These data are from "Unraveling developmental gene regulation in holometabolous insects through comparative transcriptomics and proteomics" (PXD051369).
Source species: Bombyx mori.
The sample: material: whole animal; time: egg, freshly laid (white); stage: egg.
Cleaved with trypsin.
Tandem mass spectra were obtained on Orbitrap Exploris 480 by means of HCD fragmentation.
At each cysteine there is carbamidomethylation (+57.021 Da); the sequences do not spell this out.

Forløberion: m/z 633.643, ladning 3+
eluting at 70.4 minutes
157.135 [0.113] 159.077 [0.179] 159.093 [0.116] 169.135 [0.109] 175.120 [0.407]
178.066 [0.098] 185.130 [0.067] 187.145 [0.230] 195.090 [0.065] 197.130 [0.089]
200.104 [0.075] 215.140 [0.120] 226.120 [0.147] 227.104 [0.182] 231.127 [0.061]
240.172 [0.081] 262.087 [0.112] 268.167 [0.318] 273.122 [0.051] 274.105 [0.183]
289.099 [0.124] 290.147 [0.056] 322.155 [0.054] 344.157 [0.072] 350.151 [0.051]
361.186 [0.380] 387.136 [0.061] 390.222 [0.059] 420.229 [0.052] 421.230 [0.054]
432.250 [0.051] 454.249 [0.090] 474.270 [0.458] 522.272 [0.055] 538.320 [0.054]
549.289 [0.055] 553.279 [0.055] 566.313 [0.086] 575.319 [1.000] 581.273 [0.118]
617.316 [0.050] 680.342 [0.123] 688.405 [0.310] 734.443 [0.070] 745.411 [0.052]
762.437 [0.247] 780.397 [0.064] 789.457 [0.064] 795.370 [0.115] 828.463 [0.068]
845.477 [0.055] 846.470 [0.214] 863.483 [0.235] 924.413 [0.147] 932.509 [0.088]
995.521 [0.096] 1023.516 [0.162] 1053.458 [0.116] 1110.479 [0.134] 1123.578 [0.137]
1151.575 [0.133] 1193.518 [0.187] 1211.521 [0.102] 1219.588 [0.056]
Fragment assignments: 157.135 int(IA-CO), 159.077 b2, 175.120 y1, 185.130 int(IA), 187.145 int(TL-CO), 195.090 int(GH), 197.130 int(TL-H2O), 215.140 int(TL), 273.122 y2-NH3, 274.105 b3, 290.147 y2, 344.157 y3-NH3, 361.186 y3, 474.270 y4, 553.279 a6, 575.319 y5, 581.273 b6, 680.342 b7, 688.405 y6, 789.457 y7, 795.370 b8, 828.463 y8-H2O, 846.470 y8, 924.413 b9, 1053.458 b10, 1110.479 b11, 1193.518 b12-H2O, 1211.521 b12, 1219.588 y11
Suggested sequence: TGDLGHVDEEGTLTIADR (confidence 99%)
PTMs: none | Elemental formula: C78H127N23O32 | Calculated monoisotopic mass: 1897.9017 Da | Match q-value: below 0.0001 | From protein: Luciferin 4-monooxygenase (101747041, A0A8R1WI92) | Protein positions: 443-460 | Organism: Bombyx mori | Order not shown by the fragments: T1-G2, L4-H6